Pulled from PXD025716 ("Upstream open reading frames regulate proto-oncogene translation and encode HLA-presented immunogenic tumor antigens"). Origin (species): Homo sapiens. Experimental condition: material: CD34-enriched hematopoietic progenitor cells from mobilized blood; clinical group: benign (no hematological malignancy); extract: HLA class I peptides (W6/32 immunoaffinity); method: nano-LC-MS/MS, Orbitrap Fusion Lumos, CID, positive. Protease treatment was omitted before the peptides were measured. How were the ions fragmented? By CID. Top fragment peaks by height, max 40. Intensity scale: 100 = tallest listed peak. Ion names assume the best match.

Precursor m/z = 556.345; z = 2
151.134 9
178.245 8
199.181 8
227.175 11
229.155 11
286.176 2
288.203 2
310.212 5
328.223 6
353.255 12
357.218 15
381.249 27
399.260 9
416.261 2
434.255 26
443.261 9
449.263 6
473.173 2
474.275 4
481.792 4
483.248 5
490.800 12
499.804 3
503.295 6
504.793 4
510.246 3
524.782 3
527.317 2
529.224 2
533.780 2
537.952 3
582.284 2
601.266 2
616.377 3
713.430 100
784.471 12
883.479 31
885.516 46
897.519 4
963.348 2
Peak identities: 288.20 [y2]; 416.26 [y3]; 503.30 [y4]; 616.38 [y5]; 713.43 [y6]; 357.22 [y6²⁺]; 784.47 [y7]; 885.52 [y8]; 443.26 [y8²⁺]; 499.80 [y9²⁺]; 227.18 [b2]; 328.22 [b3]; 399.26 [b4]; 490.80 [b9²⁺]; 434.26 [y8-H2O²⁺]; 310.21 [b3-H2O]; 381.25 [b4-H2O]; 481.79 [b9-H2O²⁺]; 199.18 [a2]; 286.18 [internal LTA]
Peptide call: ILTAPLSQRL
Confidence in the match: very strong, 99%
Modified residues: none | Formula: C50H90N14O14 | Matched intensity: 72% | Backbone bonds with an ion: 9 of 9 | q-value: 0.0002 | Organism: Homo sapiens | Neutral mass: 1110.675 Da | Residues the ladder does not order: none